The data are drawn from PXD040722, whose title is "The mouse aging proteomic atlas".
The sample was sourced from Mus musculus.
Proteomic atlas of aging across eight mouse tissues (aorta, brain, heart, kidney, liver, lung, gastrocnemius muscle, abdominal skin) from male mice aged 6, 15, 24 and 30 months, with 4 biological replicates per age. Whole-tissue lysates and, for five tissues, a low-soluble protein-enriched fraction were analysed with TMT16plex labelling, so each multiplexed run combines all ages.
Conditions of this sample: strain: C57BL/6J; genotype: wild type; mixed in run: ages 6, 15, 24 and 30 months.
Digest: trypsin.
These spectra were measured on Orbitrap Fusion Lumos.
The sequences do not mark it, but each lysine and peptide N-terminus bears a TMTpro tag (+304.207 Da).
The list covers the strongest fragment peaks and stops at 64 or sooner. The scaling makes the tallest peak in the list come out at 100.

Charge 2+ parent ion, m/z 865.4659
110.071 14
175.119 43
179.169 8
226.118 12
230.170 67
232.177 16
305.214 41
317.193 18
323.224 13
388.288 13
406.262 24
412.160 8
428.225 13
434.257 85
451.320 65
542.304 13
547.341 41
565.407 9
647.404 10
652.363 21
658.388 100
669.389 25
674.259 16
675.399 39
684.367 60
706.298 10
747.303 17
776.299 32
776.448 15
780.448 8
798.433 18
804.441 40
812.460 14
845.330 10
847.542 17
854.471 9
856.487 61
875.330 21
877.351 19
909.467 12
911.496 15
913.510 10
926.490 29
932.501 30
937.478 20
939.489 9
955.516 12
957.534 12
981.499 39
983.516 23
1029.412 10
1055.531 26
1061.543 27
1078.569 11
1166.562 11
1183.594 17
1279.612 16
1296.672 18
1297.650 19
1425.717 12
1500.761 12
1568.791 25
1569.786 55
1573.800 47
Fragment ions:
- 451.32: y1
- 669.39: y2
- 798.43: y3
- 926.49: y4
- 1055.53: y5
- 1183.59: y6
- 1296.67: y7
- 434.26: b1
- 547.34: b2
- 675.40: b3
- 804.44: b4
- 932.50: b5
- 1061.54: b6
- 1279.61: b7
- 652.36: y2-NH3
- 909.47: y4-NH3
- 1166.56: y6-NH3
- 406.26: a1
- 647.40: a3
- 776.45: a4
- 305.21: tag ion
Top hit: ELQEQEW(+31.99)K (fairly confident)
Modifications: dioxidation on W7; Monoisotopic mass: 1728.9180 Da; Precursor error: -0.4 ppm; Explained intensity: 39%; Cleavages seen: 7 of 7; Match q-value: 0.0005; Observed mass: 1728.917 Da